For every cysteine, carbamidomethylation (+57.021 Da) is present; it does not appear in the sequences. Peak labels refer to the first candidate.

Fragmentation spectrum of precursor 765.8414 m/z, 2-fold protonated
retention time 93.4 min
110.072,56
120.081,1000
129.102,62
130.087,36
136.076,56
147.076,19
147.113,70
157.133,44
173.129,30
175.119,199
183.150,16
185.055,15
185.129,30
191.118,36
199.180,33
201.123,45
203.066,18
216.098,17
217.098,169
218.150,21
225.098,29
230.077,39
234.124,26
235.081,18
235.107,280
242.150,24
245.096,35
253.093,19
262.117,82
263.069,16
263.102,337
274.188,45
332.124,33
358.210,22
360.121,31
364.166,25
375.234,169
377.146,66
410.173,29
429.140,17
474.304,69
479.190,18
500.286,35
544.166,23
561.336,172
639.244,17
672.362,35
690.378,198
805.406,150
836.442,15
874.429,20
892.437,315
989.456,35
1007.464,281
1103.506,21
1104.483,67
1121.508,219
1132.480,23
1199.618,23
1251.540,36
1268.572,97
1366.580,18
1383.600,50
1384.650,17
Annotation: 120.081 (imm(F)); 173.129 (VT-CO internal); 175.119 (y1+); 185.055 (DS-H2O internal); 201.123 (VT internal); 203.066 (DS internal); 230.077 (ND internal); 234.124 (FN-CO internal); 235.107 (a2+); 262.117 (FN internal); 263.102 (b2+); 274.188 (y2+); 358.210 (y3-NH3+); 375.234 (y3+); 377.146 (DFN internal); 410.173 (b3+); 474.304 (y4+); 561.336 (y5+); 639.244 (b5+); 672.362 (y6-H2O+); 690.378 (y6+); 805.406 (y7+); 874.429 (y8-H2O+); 892.437 (y8+); 989.456 (y9-H2O+); 1007.464 (y9+); 1103.506 (y10-H2O+); 1104.483 (y10-NH3+); 1121.508 (y10+); 1251.540 (y11-NH3+); 1268.572 (y11+); 1366.580 (y12-NH3+); 1383.600 (y12+)
Best hit: FDFNDSDESVTVR (99%)
Molecular formula: C65H95N17O26; Monoisotopic mass: 1529.6634 Da; Bond coverage: 12 of 12; Source protein: SUPpressor (sup-36, Q94207); Location: 8-20; Organism: Caenorhabditis elegans; Measured neutral mass: 1529.668 Da; Order not fixed by the main ion series: none

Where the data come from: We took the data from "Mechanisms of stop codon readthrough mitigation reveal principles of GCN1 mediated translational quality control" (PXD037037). Species listed for the study: Caenorhabditis elegans and Homo sapiens. For digestion, trypsin was used. Instrument: Q Exactive HF, HCD.